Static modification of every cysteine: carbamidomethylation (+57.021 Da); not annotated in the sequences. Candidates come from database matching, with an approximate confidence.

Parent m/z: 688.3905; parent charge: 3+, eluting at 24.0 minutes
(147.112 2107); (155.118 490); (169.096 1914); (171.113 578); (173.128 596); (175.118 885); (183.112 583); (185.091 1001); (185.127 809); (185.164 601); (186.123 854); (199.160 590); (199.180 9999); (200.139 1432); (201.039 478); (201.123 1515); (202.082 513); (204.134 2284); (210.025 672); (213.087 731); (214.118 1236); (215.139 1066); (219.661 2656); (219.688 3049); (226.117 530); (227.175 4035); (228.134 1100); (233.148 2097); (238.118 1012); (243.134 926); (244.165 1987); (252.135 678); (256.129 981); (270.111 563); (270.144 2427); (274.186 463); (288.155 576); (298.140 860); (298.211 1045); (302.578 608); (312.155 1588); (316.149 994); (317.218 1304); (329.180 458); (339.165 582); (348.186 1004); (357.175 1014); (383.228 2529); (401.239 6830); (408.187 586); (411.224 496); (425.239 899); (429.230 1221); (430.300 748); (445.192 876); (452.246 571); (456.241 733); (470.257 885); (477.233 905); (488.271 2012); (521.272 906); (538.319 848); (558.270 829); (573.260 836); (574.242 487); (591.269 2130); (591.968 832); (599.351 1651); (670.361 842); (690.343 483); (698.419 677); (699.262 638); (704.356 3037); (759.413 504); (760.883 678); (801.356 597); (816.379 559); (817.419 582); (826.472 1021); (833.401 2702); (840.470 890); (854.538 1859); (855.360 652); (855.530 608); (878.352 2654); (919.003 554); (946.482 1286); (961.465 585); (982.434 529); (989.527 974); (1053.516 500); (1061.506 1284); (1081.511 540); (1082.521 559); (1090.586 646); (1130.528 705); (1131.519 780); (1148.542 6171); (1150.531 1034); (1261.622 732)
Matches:
1. LLCTHHYGVKPDVILLGK (90%)
Modifications: only the fixed ones | Monoisotopic mass: 2062.1398 Da | Error: +4.8 ppm | Intensity explained: 21% | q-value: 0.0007 | From protein: Ornithine aminotransferase (OAT, Q6LFH8) | Taxon: Plasmodium falciparum | Residues whose order the peaks leave open: C3-V9, P11-V13
Fragment matches: 147.112 y1, 186.123 y2-H2O, 199.180 a2, 204.134 y2, 227.175 b2, 317.218 y3, 430.300 y4, 760.883 b13^2, 817.419 b14^2, 854.538 y8, 919.003 y16^2, 1081.511 b9, 1082.521 b9+i

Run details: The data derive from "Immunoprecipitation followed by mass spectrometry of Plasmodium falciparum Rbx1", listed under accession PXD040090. The sample material stems from Plasmodium falciparum 3D7. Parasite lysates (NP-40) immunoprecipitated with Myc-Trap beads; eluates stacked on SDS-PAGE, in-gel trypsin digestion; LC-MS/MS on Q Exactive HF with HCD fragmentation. The sample: genotype: episomal PfRbx1-myc expression; treatment: Myc-Trap immunoprecipitation; extract: anti-Myc immunoprecipitate eluate. Digestion was done with trypsin. The instrument was Q Exactive HF, and the fragmentation method was HCD.